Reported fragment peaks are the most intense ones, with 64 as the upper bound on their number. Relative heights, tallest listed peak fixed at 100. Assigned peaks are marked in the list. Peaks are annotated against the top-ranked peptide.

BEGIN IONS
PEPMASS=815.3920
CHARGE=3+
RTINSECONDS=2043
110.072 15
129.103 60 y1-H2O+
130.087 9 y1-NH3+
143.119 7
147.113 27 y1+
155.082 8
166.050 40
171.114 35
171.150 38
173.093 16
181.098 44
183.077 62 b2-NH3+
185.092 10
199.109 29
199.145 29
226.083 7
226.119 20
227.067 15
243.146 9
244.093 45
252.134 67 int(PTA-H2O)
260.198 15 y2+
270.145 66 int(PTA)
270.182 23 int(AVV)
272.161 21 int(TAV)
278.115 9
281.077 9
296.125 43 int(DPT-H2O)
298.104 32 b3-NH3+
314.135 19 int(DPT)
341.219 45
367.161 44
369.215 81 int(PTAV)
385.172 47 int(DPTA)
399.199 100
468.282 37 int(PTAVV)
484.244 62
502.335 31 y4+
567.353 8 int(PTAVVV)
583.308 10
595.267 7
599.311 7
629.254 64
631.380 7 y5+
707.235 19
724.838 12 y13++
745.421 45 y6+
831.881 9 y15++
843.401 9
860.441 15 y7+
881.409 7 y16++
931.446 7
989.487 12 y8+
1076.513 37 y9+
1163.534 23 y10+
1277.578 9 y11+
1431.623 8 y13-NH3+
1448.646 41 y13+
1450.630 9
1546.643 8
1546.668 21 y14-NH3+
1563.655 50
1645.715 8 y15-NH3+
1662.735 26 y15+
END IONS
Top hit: AQDPTAVVVDGNNSSEDNENKLK
Confidence in the match: confident
Next best: nothing close
Modified residues: none
Bonds covered: 13 of 22
From protein: Transcription termination factor Rho (rho, A0AA87NL78)
Precursor neutral mass: 2443.154 Da
Order taken from the database: A1-V7, V9-D10, G11-N12, N20-K21

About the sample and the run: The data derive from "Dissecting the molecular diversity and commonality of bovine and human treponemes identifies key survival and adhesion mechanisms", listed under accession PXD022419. Comparative genomics of bovine digital dermatitis treponemes, human treponemes and a bovine gastrointestinal treponeme, supported by shotgun proteomics of the sequenced strains grown in routine culture. Proteomes were used to confirm expression of genes unique to bovine strains, such as the phosphate utilisation cluster and the mannuronic acid sugar pathway. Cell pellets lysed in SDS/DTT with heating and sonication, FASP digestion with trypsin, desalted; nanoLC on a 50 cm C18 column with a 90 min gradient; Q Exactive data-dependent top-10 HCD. Sample conditions: material: cell pellet. Cleaved with trypsin. Acquired on Q Exactive.